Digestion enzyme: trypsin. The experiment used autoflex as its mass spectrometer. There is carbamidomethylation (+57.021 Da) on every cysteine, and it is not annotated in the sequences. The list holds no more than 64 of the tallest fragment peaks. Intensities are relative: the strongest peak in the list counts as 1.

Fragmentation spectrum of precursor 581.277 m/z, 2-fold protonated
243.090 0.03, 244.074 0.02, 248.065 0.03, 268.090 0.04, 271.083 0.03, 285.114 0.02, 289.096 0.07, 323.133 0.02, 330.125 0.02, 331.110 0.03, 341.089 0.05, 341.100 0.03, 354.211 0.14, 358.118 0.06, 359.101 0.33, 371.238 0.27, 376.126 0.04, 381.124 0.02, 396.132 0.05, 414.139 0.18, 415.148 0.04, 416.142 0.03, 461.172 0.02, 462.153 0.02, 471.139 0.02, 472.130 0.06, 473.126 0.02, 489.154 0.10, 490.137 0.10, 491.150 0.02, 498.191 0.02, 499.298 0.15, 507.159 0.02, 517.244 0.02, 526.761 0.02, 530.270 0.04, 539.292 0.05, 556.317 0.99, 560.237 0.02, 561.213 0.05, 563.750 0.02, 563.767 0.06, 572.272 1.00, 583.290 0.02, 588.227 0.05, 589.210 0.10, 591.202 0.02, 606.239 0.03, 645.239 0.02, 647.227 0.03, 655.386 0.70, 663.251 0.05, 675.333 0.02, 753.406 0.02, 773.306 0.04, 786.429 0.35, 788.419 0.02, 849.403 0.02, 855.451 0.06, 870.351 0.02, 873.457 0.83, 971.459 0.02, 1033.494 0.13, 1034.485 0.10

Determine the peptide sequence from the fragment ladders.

Precursor at m/z 581.277 and 2+, hence neutral mass 1160.539 Da.

The y ions, taken from the C-terminus, build up from water plus a proton (19.018):
y? 371.238: +352.220 = a stretch of undetermined residues
y? 499.298: +128.060 = Q
y? 556.317: +57.019 = G
y? 655.386: +99.069 = V
y? 786.429: +131.043 = M
y? 873.457: +87.028 = S
y? 1033.494: +160.037 = C(+57.02)
From the end of the y ladder to the whole peptide (MH+): 128.05 = Q

Here is the b series, read from the N-terminus and starting from a proton (1.007):
b2 289.096: +288.089 = possibly C(+57.02) + Q (order not shown)
b3 376.126: +87.030 = S
b4 507.159: +131.033 = M
b5 606.239: +99.080 = V
b6 663.251: +57.012 = G

So far the sequence reads QCSMVGQ{352.220}, with masses in place of the unread parts.

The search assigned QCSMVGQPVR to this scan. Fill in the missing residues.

352.220 Da is PVR, whose residues add up to 352.222.
Whole peptide: calculated 1160.543 Da, measured 1160.539.

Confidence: very strong
Marked peaks: 271.083: b(2)-H2O, 289.096: b(2), 354.211: y(3)-NH3, 358.118: b(3)-H2O, 359.101: b(3)-NH3, 371.238: y(3), 376.126: b(3), 489.154: b(4)-H2O, 490.137: b(4)-NH3, 499.298: y(4), 507.159: b(4), 517.244: y(9)++, 539.292: y(5)-NH3, 556.317: y(5), 572.272: parent-H2O++, 588.227: b(5)-H2O, 589.210: b(5)-NH3, 606.239: b(5), 645.239: b(6)-H2O, 655.386: y(6), 663.251: b(6), 773.306: b(7)-H2O, 786.429: y(7), 855.451: y(8)-H2O, 870.351: b(8)-H2O, 873.457: y(8), 1033.494: y(9)